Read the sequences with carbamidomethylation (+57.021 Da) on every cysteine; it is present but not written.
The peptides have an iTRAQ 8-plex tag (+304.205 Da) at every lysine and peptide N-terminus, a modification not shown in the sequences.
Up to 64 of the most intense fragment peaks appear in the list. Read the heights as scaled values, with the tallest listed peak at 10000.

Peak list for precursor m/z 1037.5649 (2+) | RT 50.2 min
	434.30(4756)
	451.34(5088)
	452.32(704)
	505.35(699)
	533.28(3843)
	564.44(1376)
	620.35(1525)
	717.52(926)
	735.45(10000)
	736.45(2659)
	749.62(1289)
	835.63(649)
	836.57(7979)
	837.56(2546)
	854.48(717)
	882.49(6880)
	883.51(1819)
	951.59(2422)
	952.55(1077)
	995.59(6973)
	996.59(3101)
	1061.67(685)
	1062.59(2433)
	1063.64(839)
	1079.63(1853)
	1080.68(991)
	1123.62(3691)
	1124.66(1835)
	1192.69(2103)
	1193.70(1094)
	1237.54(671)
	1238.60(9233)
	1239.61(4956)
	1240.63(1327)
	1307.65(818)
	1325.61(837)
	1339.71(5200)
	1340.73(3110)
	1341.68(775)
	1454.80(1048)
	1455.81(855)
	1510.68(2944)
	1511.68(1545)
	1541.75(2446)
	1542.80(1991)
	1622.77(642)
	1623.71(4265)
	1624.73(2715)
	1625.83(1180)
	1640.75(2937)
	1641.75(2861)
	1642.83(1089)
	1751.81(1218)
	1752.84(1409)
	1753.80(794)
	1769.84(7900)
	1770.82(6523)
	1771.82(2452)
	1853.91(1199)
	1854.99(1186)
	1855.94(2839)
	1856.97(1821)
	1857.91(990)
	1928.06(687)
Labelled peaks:
- y1+ +K, 451.34
- y2+ +I, 564.44
- y4+ +GQ, 749.62
- y5+ +S, 836.57
- y6+ +D, 951.59
- y7+ +Q, 1079.63
- y8+ +I, 1192.69
- y9+ +F, 1339.71
- y10+ +D, 1454.80
- y11+ +S, 1541.75
- y12+ +V, 1640.75
- b1+ +E, 434.30
- b2+ +V, 533.28
- b3+ +S, 620.35
- b4+ +D, 735.45
- b5+ +F, 882.49
- b6+ +I, 995.59
- b7+ +Q, 1123.62
- b8+ +D, 1238.60
- b9+ +S, 1325.61
- b11+ +GQ, 1510.68
- b12+ +I, 1623.71
- y7-H2O+, 1061.67
- y7-NH3+, 1062.59
- y12-H2O+, 1622.77
- b4-H2O+, 717.52
- b9-H2O+, 1307.65
- a2+, 505.35
- a5+, 854.48
- y1+ 13C, 452.32
- b4+ 13C, 736.45
- y5+ 13C, 837.56
- b5+ 13C, 883.51
- y6+ 13C, 952.55
- b6+ 13C, 996.59
- y7-NH3+ 13C, 1063.64
- y7+ 13C, 1080.68
- b7+ 13C, 1124.66
- y8+ 13C, 1193.70
- b8+ 13C, 1239.61
- y9+ 13C, 1340.73
- y10+ 13C, 1455.81
- b11+ 13C, 1511.68
- y11+ 13C, 1542.80
- b12+ 13C, 1624.73
- y12+ 13C, 1641.75
Interpretation: EVSDFIQDSGQIK
Estimated probability: 99%
Runners-up: none in contention
Mods: only the fixed ones | Elemental formula: C77[13C]14H148N22[15N]2O30 | Monoisotopic mass: 2073.1204 Da | Intensity explained: 79% | Bonds covered: 11 of 12 | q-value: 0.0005 | Precursor neutral mass: 2073.115 Da | Residues whose order the peaks leave open: G10-Q11

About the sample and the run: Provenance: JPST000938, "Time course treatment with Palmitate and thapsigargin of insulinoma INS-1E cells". Taxonomy: Rattus rattus. Recorded for this sample: material: INS-1E insulinoma cells; strain: INS-1E. The peptides come from proteins digested with trypsin. Fragmentation: CID; instrument: LTQ Orbitrap Velos. MS2 resolution: low (0.5 m/z tolerance).